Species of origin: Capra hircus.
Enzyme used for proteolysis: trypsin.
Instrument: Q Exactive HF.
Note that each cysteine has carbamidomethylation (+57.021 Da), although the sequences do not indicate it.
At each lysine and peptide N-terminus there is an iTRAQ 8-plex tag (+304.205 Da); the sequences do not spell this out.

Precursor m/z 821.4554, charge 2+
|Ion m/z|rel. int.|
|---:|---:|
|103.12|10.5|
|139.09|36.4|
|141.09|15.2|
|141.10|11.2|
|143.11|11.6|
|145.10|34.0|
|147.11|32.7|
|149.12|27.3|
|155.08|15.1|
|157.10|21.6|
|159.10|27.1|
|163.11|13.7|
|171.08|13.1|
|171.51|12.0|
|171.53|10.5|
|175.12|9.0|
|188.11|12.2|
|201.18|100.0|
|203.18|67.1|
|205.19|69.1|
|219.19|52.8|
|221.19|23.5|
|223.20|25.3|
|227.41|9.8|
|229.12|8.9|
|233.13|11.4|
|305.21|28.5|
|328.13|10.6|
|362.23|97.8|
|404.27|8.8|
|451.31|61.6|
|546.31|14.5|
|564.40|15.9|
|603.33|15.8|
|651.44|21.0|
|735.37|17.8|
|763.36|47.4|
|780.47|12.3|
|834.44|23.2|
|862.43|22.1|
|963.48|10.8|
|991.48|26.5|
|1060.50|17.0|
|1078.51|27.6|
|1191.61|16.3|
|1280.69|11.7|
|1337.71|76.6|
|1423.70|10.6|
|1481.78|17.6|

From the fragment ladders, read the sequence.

The precursor appears at m/z 821.4554 with charge 2+; its neutral mass is 1640.896 Da.

y ions, from the C-terminus, starting at water plus a proton (19.018):
y1 451.31: +432.29 = K(+304.21)
y2 564.40: +113.09 = L/I
y3 651.44: +87.04 = S
y4 780.47: +129.03 = E
y(n) 1280.69: +500.22 = residues not identified by this step
From: last y ion; to: whole peptide (MH+); difference: 361.21 = G with the terminal +304.21

b ions in order from the N-terminus, measured from a proton (1.007):
b1 362.23: +361.22 = G with the terminal +304.21
b3 546.31: +184.08 = a gap that could be P + S
b4 603.33: +57.02 = G
b5 763.36: +160.03 = C(+57.02)
b6 862.43: +99.07 = V
b7 991.48: +129.05 = E
b8 1078.51: +87.03 = S
b9 1191.61: +113.10 = L/I
What is left from the last b ion to MH+ less water: 432.28 = K(+304.21)

These steps get as far as G[184.08 Da]GCVESLK, leaving the gaps open. L is written for L/I.

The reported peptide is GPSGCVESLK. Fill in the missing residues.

The gap of 184.08 is PS, calculated 184.085.
Calculated mass 1640.902 Da; observed 1640.896 Da.

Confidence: near certain
Assignments: 362.23 -> b1, 451.31 -> y1, 763.36 -> b5, 305.21 -> intact tag, 1078.51 -> b8, 991.48 -> b7, 834.44 -> a6, 862.43 -> b6, 651.44 -> y3, 735.37 -> a5, 1060.50 -> b8-H2O, 1191.61 -> b9, 564.40 -> y2, 603.33 -> b4, 546.31 -> b3, 780.47 -> y4, 1280.69 -> y9, 963.48 -> a7